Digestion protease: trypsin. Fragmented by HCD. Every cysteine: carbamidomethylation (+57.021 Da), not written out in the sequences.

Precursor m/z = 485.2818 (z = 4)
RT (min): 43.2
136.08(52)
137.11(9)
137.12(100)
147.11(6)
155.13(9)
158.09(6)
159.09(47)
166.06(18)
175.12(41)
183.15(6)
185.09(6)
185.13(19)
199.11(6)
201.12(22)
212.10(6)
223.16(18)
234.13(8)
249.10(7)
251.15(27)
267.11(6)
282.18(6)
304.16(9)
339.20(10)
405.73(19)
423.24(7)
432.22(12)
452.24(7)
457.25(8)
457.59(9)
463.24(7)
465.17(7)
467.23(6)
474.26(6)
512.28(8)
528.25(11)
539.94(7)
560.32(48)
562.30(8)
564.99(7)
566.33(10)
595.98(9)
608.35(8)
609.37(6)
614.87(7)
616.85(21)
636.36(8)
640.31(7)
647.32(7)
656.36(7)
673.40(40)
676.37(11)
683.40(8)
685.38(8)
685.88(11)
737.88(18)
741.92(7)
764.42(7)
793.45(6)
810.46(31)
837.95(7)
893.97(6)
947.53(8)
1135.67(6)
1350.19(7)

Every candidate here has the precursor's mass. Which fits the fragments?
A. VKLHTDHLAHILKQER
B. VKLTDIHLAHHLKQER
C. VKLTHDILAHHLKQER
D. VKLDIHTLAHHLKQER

Candidate D.

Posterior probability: 99%
Ion assignments: 158.09 y1-NH3; 175.12 y1; 304.16 y2; 405.73 y6^2+; 423.24 int. HTLA; 432.22 y3; 457.25 y11^3+; 467.23 int. DIHT; 474.26 y7^2+; 560.32 y4; 566.33 y9^2+; 616.85 y10^2+; 673.40 y5; 676.37 y11-H2O^2+; 685.38 y11^2+; 685.88 y11^2+ iso1; 741.92 y12^2+; 810.46 y6; 947.53 y7